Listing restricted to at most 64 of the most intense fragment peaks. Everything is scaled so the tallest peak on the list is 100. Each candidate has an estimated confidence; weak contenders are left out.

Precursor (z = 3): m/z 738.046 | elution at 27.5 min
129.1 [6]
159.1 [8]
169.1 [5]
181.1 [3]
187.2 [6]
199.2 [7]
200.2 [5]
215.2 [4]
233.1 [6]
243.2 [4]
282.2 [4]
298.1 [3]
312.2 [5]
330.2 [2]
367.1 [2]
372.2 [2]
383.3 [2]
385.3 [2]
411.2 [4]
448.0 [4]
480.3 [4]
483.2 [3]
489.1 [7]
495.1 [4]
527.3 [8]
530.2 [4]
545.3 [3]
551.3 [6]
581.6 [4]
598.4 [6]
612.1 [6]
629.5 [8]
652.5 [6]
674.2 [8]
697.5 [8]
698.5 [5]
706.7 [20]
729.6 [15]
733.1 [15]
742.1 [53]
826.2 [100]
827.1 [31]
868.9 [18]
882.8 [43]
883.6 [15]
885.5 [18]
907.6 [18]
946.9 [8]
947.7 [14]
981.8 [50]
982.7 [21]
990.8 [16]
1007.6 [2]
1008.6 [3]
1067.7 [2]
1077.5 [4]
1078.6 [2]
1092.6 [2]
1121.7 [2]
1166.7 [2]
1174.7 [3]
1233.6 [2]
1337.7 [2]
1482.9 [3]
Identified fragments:
m/z 233.1: y2 +VD
m/z 372.2: b3 +SQR
m/z 530.2: b5 +SA
m/z 629.5: b6 +V
m/z 885.5: b8 +QK
m/z 1166.7: b11 +PPS
m/z 706.7: b14++ +TGS
m/z 1482.9: b15 +A
m/z 742.1: b15++
m/z 826.2: b17++ +PA
m/z 882.8: b18++ +I
m/z 990.8: b20++ +ES
m/z 215.2: y2-H2O
m/z 199.2: b2-NH3
m/z 697.5: b14-H2O++
m/z 733.1: b15-H2O++
m/z 981.8: b20-H2O++
m/z 729.6: a7
m/z 868.9: y18-H2O++ or y18-NH3++
Peptide: SQRSAVQKPPSTGSAPAIESVD
How sure: high
Other candidates: -
Chemical formula: C92H154N28O35
Calculated monoisotopic mass: 2211.1131 Da
Bonds covered: 10 of 21
Species: Homo sapiens
Neutral mass: 2211.116 Da

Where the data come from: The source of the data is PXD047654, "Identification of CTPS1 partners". Organism(s): Homo sapiens. Experimental condition: strain: HEK293T; material: cells; extract: GFP-Trap immunoprecipitate, on-bead tryptic digest. The sample was digested using trypsin. Instrument: Orbitrap Fusion (fragmentation by HCD). MS2 resolution: low (0.5 m/z tolerance).